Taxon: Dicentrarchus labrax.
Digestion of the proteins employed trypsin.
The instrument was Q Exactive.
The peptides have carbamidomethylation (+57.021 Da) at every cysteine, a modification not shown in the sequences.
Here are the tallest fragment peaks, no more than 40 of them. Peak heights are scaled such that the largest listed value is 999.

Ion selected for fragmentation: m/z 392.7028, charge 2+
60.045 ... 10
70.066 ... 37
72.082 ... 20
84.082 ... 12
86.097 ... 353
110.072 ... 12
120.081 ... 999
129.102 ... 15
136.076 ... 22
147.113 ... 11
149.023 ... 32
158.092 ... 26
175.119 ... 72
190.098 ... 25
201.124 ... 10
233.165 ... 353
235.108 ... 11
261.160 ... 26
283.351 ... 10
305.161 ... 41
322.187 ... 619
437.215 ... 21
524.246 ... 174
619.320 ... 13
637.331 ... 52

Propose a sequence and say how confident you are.
FVGYGNK [0.85]

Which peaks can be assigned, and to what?
147.113 (y1) | 261.160 (y2) | 637.331 (y6) | 524.246 (b5) | 129.102 (y1-H2O) | 72.082 (imm. V) | 84.082 (imm. K-NH3) | 120.081 (imm. F) | 136.076 (imm. Y)

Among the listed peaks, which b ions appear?
b5.

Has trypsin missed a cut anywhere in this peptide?
Missed cleavages: none.